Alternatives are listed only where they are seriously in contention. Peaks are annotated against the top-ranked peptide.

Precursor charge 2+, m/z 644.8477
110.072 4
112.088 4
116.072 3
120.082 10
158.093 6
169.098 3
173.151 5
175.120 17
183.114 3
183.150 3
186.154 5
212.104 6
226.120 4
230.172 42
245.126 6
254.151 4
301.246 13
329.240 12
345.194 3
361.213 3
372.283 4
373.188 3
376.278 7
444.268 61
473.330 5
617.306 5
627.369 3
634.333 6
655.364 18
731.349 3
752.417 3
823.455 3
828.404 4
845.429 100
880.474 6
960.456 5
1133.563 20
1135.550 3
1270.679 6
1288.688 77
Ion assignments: {"175.120": "y1", "634.333": "y6", "845.429": "y8", "960.456": "y9", "329.240": "b1", "444.268": "b2", "655.364": "b4", "752.417": "b5", "823.455": "b6", "880.474": "b7", "158.093": "y1-NH3", "245.126": "y2-NH3", "617.306": "y6-NH3", "731.349": "y7-NH3", "828.404": "y8-NH3", "301.246": "a1", "627.369": "a4", "1288.688": "precursor", "169.098": "int PA", "212.104": "int PN", "226.120": "int PAG", "373.188": "int PAGF", "112.088": "imm(R-NH3)", "120.082": "imm(F)", "230.172": "tag ion"}
Putative peptide: (tmt)-VDPNPAGFSR
Confidence: 0.99
Competing matches: none
Chemical formula: C54[13C]4H90N15[15N]O17; Monoisotopic mass: 1287.6774 Da; Precursor mass error: +2.6 ppm; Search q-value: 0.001; Taxon: Cupriavidus necator; Order taken from the database: P3-N4, F8-S9

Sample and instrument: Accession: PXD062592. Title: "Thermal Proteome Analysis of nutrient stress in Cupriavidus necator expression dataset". Sampled organism(s): Cupriavidus necator H16. Sample details: strain: H16; material: cells. Digestion: trypsin. The spectra were recorded on Q Exactive. Fragments with a clear isotope pattern were recalculated as singly charged ions.